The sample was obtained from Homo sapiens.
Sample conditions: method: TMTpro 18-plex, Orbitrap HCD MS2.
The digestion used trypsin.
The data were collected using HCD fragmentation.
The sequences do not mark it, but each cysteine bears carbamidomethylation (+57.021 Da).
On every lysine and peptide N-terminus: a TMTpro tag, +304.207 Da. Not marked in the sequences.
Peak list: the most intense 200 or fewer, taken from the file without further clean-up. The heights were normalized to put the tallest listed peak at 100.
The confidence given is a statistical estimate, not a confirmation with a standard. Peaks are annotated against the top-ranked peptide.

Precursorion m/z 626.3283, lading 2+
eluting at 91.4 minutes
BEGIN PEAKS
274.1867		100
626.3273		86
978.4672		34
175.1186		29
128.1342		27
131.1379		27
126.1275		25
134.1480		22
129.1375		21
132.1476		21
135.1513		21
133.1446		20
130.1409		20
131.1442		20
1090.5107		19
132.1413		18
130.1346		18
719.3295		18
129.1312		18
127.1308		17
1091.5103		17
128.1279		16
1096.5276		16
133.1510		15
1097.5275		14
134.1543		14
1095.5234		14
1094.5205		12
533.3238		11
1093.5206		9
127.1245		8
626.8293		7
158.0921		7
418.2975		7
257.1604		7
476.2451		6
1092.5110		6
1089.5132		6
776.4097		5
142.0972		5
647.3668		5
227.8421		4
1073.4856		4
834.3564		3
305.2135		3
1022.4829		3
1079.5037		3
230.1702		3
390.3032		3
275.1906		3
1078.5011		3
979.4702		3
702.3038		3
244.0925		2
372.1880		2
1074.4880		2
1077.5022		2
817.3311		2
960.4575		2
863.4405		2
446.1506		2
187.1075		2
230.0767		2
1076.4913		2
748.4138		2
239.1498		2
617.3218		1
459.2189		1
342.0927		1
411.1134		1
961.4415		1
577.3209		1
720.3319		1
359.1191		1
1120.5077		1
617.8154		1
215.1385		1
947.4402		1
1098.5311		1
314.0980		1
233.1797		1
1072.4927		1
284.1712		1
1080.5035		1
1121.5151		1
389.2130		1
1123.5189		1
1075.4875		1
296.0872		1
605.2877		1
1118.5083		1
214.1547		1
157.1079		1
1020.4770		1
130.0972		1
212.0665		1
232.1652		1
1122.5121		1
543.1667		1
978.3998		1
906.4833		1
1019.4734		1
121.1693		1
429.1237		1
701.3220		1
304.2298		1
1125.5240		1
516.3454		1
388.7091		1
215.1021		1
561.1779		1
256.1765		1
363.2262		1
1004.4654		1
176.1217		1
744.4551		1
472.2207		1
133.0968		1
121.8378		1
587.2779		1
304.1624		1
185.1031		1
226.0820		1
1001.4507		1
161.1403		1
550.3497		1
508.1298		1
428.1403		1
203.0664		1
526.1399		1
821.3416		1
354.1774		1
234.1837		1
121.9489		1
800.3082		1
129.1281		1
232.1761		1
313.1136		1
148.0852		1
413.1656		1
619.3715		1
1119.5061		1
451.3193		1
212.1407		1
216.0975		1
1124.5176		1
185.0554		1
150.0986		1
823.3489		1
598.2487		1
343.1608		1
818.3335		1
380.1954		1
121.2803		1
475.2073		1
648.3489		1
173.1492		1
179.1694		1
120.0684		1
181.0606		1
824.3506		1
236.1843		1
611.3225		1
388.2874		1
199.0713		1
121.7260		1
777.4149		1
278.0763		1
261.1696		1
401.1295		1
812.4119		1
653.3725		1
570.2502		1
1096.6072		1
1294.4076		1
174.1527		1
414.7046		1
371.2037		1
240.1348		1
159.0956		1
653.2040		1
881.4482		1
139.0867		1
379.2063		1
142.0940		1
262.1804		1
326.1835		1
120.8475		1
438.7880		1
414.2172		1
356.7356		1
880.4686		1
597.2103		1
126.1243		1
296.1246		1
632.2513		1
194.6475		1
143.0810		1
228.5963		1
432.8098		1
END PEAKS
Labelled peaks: tag reporter = 126.1243; tag reporter = 126.1275; tag reporter = 127.1245; tag reporter = 127.1308; tag reporter = 128.1279; tag reporter = 128.1342; tag reporter = 129.1281; tag reporter = 129.1312; tag reporter = 129.1375; tag reporter = 130.1346; tag reporter = 130.1409; tag reporter = 131.1379; tag reporter = 131.1442; tag reporter = 132.1413; tag reporter = 132.1476; tag reporter = 133.1446; tag reporter = 133.1510; tag reporter = 134.1480; tag reporter = 134.1543; tag reporter = 135.1513; y1-H2O+ = 157.1079; y1-NH3+ = 158.0921; y1-NH3+ M+1 = 159.0956; y1+ = 175.1186; y1+ M+1 = 176.1217; int. SD-H2O = 185.0554; int. DV-CO = 187.1075; int. SD = 203.0664; int. DV = 215.1021; int. NE-CO = 216.0975; int. NE-H2O = 226.0820; int. DN = 230.0767; int. NE = 244.0925; y2-H2O+ = 256.1765; y2-NH3+ = 257.1604; y2+ = 274.1867; y2+ M+1 = 275.1906; cleaved tag = 305.2135; int. DNE = 359.1191; y3-H2O+ = 371.2037; y3-NH3+ = 372.1880; y3+ = 389.2130; a1+ = 390.3032; b1+ = 418.2975; int. DNES = 446.1506; y4-NH3+ = 459.2189; y4+ = 476.2451; b2+ = 533.3238; y5-H2O+ = 587.2779; y5+ = 605.2877; prec-H2O++ = 617.3218; prec-NH3++ = 617.8154; a3+ = 619.3715; prec++ = 626.3273; prec++ M+1 = 626.8293; b3+ = 647.3668; y6-H2O+ = 701.3220; y6-NH3+ = 702.3038; y6+ = 719.3295; y6+ M+1 = 720.3319; a4+ = 748.4138; b4+ = 776.4097; b4+ M+1 = 777.4149; y7-NH3+ = 817.3311; y7-NH3+ M+1 = 818.3335; y7+ = 834.3564; b5+ = 863.4405; b6-H2O+ = 960.4575; b6-NH3+ = 961.4415; b6+ = 978.4672; b6+ M+1 = 979.4702
Peptide: IDNESDVR, 0.99
Formula: C45[13C]7H87N13[15N]2O20
Monoisotopic mass: 1250.6427 Da
Precursor mass error: -0.5 ppm
Matched intensity: 77%
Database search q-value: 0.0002
Protein match: Disks large-associated protein 5 (DLGAP5, Q15398)
Position in protein: 166-173
Organism: Homo sapiens
Neutral mass: 1250.642 Da
Order not shown by the fragments: none